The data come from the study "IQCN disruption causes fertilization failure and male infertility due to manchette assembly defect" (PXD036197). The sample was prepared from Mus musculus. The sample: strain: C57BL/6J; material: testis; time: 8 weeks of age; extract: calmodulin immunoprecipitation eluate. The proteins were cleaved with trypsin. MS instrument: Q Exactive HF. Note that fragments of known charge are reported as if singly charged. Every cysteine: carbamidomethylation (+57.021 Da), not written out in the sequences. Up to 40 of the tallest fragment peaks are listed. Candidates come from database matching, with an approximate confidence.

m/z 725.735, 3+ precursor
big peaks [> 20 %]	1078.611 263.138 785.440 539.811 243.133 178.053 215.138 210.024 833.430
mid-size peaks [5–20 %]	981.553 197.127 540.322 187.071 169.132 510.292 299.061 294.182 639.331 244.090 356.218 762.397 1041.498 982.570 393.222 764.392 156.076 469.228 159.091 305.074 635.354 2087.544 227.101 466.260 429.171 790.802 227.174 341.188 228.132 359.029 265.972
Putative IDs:
  ELIITAGGENVPPVPIEEAVK, 90%
Theoretical neutral mass: 2174.1835 Da | Bond coverage: 5 of 20 | Protein match: Long-chain-fatty-acid--CoA ligase ACSBG1 (Acsbg1, Q99PU5) | Residues: 565-585 | Order not fixed by the main ion series: E1-L2, I4-V11, P13-V14, P15-K21
What each peak is: 785.44 = y7, 393.22 = y7 2+, 981.55 = y9, 1078.61 = y10, 539.81 = y10 2+, 243.13 = b2, 356.22 = b3, 215.14 = a2, 169.13 = internal VP-CO, 187.07 = internal GE, 197.13 = internal VP, 227.17 = internal LI, 244.09 = internal EN, 294.18 = internal VPP, 469.23 = internal PIEE, 639.33 = internal PIEEAV